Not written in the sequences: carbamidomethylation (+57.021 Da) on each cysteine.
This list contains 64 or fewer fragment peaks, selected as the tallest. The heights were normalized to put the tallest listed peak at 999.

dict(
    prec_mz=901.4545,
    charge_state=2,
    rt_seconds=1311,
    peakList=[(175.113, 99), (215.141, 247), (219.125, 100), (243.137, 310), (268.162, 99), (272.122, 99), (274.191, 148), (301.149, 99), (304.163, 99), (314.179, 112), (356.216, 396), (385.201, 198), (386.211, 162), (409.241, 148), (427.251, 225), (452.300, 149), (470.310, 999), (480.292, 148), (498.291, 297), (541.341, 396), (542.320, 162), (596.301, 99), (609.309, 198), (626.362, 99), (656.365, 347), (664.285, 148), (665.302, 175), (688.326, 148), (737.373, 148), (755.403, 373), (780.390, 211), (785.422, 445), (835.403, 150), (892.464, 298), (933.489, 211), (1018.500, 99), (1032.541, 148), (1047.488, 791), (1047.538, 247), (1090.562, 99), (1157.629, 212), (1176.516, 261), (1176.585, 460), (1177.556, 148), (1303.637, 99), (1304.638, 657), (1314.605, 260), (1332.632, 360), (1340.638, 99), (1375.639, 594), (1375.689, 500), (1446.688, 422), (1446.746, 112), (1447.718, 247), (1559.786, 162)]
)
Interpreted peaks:
y2	274.19
y4	470.31
y5	541.34
y6	656.37
y7	785.42
y11	1304.64
y12	1375.64
y12^2	688.33
y13	1446.69
y14	1559.79
y14^2	780.39
b2	243.14
b3	356.22
b4	427.25
b5	498.29
b6	626.36
b7	755.40
y4-H2O	452.30
b4-H2O	409.24
b7-H2O	737.37
b12-H2O	1314.61
a2	215.14
prec-H2O^2	892.46
Assignment: ELLAAQEFDEDAPVVR - secure, 99%
PTMs: none
Theoretical neutral mass: 1800.8894 Da
Backbone bonds with an ion: 11 of 15

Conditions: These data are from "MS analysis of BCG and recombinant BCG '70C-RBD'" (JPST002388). Conditions of this sample: organism: Mycobacterium bovis BCG; medium: Sauton medium; extract: SDS-PAGE gel band, in-gel trypsin digest. The protein sample was treated with trypsin for digestion. What were the spectra measured on? TripleTOF 5600.